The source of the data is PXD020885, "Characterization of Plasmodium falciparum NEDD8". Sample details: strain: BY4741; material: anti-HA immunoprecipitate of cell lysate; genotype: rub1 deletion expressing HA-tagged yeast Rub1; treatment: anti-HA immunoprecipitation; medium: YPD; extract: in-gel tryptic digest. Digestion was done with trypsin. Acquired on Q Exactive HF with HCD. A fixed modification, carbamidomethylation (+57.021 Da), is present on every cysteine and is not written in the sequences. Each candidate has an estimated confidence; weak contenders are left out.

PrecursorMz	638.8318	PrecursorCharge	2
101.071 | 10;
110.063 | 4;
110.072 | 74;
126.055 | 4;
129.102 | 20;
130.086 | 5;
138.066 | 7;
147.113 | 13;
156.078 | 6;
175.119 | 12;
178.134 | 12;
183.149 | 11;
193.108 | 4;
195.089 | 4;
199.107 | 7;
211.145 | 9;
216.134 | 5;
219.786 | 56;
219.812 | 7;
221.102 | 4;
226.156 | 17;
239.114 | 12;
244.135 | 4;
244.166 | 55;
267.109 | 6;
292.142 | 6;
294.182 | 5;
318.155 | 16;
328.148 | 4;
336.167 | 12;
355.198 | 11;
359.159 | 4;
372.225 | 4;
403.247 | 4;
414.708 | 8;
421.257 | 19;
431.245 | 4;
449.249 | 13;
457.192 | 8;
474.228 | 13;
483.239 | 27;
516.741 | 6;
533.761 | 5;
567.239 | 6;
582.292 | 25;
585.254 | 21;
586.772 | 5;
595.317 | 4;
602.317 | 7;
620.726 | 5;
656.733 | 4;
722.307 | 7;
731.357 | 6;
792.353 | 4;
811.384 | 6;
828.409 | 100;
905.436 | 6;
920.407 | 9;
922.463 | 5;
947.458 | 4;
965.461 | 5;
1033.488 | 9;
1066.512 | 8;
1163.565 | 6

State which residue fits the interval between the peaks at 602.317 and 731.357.
The gap amounts to 129.040; the matching residue is glutamate (E) at residue mass 129.043.

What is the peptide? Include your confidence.
IPTHPETEQPK
Confidence: 0.99

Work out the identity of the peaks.
147.113 → y1
244.166 → y2
372.225 → y3
602.317 → y5
731.357 → y6
828.409 → y7
414.708 → y7(2+)
965.461 → y8
483.239 → y8(2+)
1066.512 → y9
533.761 → y9(2+)
1163.565 → y10
582.292 → y10(2+)
211.145 → b2
449.249 → b4
905.436 → b8
1033.488 → b9
129.102 → y1-H2O
130.086 → y1-NH3
226.156 → y2-H2O
355.198 → y3-NH3
811.384 → y7-NH3
947.458 → y8-H2O
474.228 → y8-H2O(2+)
294.182 → b3-H2O
431.245 → b4-H2O
183.149 → a2
421.257 → a4
199.107 → int PT
221.102 → int TH-H2O
239.114 → int TH
318.155 → int PTH-H2O
328.148 → int PET
336.167 → int PTH
359.159 → int TEQ
457.192 → int PETE
585.254 → int PETEQ
101.071 → immonium Q
110.072 → immonium H

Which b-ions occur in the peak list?
b2, b4, b8 and b9.

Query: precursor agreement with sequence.
+2.5 ppm, based on a calculated m/z of 638.8302.

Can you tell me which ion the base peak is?
The peak at m/z 828.409 belongs to y7, i.e. the last 7 residues (PETEQPK), charge 1+.